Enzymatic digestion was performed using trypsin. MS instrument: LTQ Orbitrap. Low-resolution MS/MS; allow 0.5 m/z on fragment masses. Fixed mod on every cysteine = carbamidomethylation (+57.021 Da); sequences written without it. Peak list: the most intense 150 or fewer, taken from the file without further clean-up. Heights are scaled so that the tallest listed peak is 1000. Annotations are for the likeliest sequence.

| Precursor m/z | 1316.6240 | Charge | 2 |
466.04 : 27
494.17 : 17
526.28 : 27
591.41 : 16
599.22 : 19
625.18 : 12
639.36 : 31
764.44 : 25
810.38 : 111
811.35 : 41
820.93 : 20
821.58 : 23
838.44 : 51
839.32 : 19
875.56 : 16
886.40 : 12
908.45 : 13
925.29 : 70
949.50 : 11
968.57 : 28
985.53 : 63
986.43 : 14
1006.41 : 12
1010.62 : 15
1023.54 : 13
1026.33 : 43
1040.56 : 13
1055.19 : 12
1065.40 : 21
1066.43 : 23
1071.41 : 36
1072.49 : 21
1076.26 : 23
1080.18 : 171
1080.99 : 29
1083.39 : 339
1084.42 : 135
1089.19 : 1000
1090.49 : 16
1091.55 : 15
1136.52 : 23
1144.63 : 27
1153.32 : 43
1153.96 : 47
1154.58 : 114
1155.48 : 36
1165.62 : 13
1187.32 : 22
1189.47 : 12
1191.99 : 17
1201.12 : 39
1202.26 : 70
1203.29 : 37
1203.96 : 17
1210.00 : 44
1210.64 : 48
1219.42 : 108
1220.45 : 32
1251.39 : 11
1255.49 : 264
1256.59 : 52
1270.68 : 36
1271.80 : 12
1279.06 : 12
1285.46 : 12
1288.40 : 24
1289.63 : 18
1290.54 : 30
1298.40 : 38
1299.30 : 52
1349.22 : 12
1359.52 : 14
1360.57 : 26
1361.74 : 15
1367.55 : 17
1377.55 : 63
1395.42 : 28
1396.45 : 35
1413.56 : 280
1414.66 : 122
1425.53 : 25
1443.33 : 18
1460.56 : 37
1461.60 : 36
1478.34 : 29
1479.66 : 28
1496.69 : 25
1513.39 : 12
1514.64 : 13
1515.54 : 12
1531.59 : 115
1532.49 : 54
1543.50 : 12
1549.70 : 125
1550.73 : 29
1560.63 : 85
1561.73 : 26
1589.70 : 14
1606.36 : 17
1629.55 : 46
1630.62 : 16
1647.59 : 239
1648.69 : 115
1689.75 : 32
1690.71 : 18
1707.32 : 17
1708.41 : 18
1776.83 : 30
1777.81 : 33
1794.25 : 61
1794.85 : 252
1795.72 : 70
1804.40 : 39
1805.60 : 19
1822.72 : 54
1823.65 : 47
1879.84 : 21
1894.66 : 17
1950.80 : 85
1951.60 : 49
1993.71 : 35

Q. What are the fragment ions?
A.
526.28,y4
639.36,y5 +L
925.29,y8 +DGN
1026.33,y9 +T
1083.39,y10 +G
1154.58,y11 +A
1255.49,y12 +T
1413.56,y14 +SA
1560.63,y15 +F
1647.59,y16 +S
1794.85,y17 +F
1950.80,y19 +GV
1089.19,y21++ +PE
1210.00,y23++ +LE
838.44,b8
985.53,b9 +F
1072.49,b10 +S
1219.42,b11 +F
1377.55,b13 +SA
1549.70,b15 +TA
1822.72,b18 +GTD
1879.84,b19 +G
1993.71,b20 +N
1065.40,y10-H2O
1066.43,y10-NH3
1136.52,y11-H2O
1396.45,y14-NH3
1080.18,y21-H2O++
1360.57,b13-NH3
1460.56,b14-H2O
1531.59,b15-H2O
1689.75,b17-H2O
810.38,y7 or a8
839.32,b8 M+1
986.43,b9 M+1
1084.42,y10 M+1
1155.48,y11 M+1
1220.45,b11 M+1
1256.59,y12 M+1
1361.74,b13-NH3 M+1
1414.66,y14 M+1
1532.49,b15-H2O M+1
1550.73,b15 M+1
1561.73,y15 M+1
1648.69,y16 M+1
1795.72,y17 M+1
1823.65,b18 M+1

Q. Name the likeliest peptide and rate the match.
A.
  VNLEPEGVFSFSATAGTDGNLYESK [99%]

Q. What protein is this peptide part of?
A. Uncharacterized protein Os08g0359500 (Os08g0359500, Q6YYB0), residues 30 to 54.

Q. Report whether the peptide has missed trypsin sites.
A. There are none.

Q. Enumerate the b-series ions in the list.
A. b8, b9, b10, b11, b13, b15, b18, b19 and b20.

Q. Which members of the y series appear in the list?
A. y4, y5, y8, y9, y10, y11, y12, y14, y15, y16, y17, y19, y21 and y23.